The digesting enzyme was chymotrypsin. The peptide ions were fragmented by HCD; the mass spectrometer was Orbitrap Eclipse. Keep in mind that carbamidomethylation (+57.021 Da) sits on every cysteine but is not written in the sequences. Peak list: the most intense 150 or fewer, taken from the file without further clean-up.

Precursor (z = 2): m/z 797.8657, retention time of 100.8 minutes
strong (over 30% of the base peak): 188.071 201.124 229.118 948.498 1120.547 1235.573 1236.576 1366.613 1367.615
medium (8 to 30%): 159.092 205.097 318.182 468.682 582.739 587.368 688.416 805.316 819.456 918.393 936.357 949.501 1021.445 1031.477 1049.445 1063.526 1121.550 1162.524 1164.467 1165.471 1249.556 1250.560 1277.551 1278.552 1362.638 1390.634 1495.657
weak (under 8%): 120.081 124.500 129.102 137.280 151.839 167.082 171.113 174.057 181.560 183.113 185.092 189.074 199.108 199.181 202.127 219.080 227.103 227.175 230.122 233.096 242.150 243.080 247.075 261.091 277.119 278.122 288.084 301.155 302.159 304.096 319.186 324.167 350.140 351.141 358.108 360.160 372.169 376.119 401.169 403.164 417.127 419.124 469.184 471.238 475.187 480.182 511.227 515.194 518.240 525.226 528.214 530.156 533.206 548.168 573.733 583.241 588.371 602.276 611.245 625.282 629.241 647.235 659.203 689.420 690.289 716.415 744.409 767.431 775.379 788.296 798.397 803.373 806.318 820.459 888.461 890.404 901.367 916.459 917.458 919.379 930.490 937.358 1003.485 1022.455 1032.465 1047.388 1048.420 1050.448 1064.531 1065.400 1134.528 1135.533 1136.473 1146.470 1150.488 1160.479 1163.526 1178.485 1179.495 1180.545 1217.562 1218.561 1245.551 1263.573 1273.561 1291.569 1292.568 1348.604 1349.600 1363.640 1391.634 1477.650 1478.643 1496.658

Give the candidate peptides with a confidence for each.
{"VEMDGDEMTRIIW": "very strong"}

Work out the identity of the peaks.
229.118 [b2] | 1235.573 [y10] | 201.124 [a2] | 1366.613 [y11] | 1120.547 [y9] | 1367.615 [y11 isotope] | 1236.576 [y10 isotope] | 948.498 [y7] | 1121.550 [y9 isotope] | 1164.467 [b10] | 819.456 [y6] | 205.097 [y1] | 688.416 [y5] | 1277.551 [b11] | 1249.556 [a11] | 1063.526 [y8] | 1390.634 [b12] | 582.739 [b10^2] | 318.182 [y2] | 949.501 [y7 isotope] | 1495.657 [y12] | 1165.471 [b10 isotope] | 1362.638 [a12] | 1278.552 [b11 isotope] | 587.368 [y4] | 1250.560 [a11 isotope] | 159.092 [imm. W] | 820.459 [y6 isotope] | 247.075 [internal MD] | 1391.634 [b12 isotope] | 419.124 [internal MDGD] | 1064.531 [y8 isotope] | 1496.658 [y12 isotope] | 1477.650 [y12-H2O] | 1363.640 [a12 isotope] | 583.241 [b10^2 isotope] | 689.420 [y5 isotope] | 358.108 [internal EMD-H2O] | 230.122 [b2 isotope] | 1348.604 [y11-H2O] | 233.096 [internal MT] | 930.490 [y7-H2O] | 475.187 [b4] | 243.080 [internal EM-H2O] | 202.127 [a2 isotope] | 1218.561 [y10-H2O isotope] | 1478.643 [y12-H2O isotope] | 288.084 [internal DGD] | 1217.562 [y10-H2O] | 360.160 [b3] | 518.240 [internal EMTR] | 1349.600 [y11-H2O isotope] | 573.733 [b10-H2O^2] | 219.080 [internal MD-CO] | 319.186 [y2 isotope] | 304.096 [internal MDG] | 588.371 [y4 isotope] | 376.119 [internal EMD] | 199.181 [internal II-CO] | 417.127 [internal DGDE] | 227.175 [internal II] | 261.091 [internal EM] | 1136.473 [a10] | 647.235 [b6]